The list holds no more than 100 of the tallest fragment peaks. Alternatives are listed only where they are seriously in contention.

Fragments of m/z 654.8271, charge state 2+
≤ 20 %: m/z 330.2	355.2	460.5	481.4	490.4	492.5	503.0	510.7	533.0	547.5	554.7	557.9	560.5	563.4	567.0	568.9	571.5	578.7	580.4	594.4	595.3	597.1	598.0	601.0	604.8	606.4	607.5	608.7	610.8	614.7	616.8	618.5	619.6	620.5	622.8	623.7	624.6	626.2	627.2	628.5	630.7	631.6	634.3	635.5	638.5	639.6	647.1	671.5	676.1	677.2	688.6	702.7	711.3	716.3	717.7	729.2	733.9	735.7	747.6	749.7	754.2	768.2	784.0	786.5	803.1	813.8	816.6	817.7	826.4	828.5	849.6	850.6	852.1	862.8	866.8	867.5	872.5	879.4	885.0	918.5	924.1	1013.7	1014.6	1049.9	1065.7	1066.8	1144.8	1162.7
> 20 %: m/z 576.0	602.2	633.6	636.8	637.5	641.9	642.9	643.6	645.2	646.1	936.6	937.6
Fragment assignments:
m/z 646.1: prec-H2O++
m/z 936.6: y9
m/z 937.6: y9 M+1
m/z 576.0: y11++
m/z 849.6: y8
m/z 735.7: y7
m/z 671.5: b7-H2O
m/z 460.5: b5
m/z 620.5: y6
m/z 492.5: y4
m/z 1162.7: b12
m/z 850.6: y8 M+1
m/z 563.4: y5
m/z 1014.6: b11-NH3
m/z 1013.7: b11-H2O
Sequences that fit:
  GTTISNDGATIMK: confident
Modifications: none | Formula: C53H93N15O21S | Calculated monoisotopic mass: 1307.6391 Da | Neutral mass: 1307.640 Da | Residues whose order the peaks leave open: G1-T2, T3-I4, T10-M12

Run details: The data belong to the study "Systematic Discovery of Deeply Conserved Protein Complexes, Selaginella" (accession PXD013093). The sample analysed here came from Selaginella moellendorffii. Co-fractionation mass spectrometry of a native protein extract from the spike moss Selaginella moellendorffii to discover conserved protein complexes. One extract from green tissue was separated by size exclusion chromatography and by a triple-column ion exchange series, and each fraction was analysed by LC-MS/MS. Enzyme: trypsin. Instrument | Orbitrap Fusion Lumos. Low-resolution MS/MS; allow 0.5 m/z on fragment masses.